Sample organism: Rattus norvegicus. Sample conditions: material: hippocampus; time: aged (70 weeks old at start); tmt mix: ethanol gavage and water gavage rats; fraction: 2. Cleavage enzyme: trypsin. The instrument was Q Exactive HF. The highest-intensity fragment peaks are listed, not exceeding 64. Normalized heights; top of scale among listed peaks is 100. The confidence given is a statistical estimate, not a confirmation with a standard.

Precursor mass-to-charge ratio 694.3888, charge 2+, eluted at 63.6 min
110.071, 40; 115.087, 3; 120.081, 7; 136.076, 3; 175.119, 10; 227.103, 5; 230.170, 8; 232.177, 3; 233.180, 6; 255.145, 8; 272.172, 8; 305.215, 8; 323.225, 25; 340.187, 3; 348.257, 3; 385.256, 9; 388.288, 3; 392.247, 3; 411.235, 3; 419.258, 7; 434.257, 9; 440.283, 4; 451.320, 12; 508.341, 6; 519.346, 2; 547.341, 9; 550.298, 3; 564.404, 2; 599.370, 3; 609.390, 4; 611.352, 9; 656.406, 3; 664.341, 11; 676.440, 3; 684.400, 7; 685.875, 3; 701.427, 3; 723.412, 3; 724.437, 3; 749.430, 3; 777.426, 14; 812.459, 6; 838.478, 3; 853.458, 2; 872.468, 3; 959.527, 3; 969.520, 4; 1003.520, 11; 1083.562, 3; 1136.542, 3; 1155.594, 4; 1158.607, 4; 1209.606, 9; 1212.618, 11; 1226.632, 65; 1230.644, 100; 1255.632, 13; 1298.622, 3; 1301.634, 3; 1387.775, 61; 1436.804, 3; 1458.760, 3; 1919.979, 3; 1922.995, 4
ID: (+304.21)-NMNLPEIPR
Match confidence: almost certain
Mods: a TMTpro tag on the N-terminus; Molecular formula: C54[13C]7H103N15[15N]2O17S; Theoretical neutral mass: 1386.7614 Da; Precursor error: +1.2 ppm; Protein match: Adaptor related protein complex 3 subunit sigma 1 (Ap3s1, A0ABK0LFZ5); Protein's organism: Rattus norvegicus; Measured neutral mass: 1386.763 Da; Order not shown by the fragments: P5-E6
Peak labels:
175.119  y1
272.172  y2
385.256  y3
611.352  y5
724.437  y6
838.478  y7
969.520  y8
419.258  b1
550.298  b2
664.341  b3
777.426  b4
1003.520  b6
255.145  y2-NH3
749.430  a4
685.875  p-NH3(2+)
1387.775  p
305.215  tag ion